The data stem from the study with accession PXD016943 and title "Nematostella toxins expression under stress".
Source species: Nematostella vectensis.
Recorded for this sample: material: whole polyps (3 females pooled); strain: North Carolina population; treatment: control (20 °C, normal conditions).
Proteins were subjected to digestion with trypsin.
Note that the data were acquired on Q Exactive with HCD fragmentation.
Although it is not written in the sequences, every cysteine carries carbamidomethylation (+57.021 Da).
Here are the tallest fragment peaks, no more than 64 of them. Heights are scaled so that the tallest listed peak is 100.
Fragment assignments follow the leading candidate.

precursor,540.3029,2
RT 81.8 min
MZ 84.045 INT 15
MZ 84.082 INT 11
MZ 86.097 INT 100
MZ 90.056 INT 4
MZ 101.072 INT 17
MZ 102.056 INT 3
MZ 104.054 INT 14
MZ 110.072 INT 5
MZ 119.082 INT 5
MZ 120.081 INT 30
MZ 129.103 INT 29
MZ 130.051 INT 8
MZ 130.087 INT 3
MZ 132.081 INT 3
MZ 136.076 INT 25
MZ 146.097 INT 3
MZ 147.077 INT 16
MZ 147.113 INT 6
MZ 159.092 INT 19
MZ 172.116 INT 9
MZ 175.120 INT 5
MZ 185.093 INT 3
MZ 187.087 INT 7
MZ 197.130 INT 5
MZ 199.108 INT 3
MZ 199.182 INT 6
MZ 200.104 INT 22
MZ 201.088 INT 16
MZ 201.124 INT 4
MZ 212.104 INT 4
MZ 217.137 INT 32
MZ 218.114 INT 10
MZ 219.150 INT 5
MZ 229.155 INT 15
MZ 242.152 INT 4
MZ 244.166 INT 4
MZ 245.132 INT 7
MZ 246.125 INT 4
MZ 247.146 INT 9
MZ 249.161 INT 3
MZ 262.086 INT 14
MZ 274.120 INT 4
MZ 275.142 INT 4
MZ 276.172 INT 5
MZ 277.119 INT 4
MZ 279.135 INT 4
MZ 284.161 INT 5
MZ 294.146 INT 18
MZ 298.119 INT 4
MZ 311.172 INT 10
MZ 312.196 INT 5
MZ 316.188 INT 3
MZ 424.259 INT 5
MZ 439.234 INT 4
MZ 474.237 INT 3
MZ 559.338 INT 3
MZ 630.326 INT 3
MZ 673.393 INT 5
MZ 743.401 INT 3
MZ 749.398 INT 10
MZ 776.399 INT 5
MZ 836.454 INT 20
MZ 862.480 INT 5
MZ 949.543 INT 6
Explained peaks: y1 at 90.056; y2 at 218.114; b2 at 276.172; b3 at 439.234; b6 at 749.398; b7 at 862.480; y2-H2O at 200.104; y2-NH3 at 201.088; int PNV at 311.172; int PNVI at 424.259; int YPNV at 474.237; Q-NH3 immonium at 84.045; K-NH3 immonium at 84.082; L/I immonium at 86.097; Q immonium at 101.072; F immonium at 120.081; Y immonium at 136.076
Candidate: FKYPNVIQA (moderate, 70%)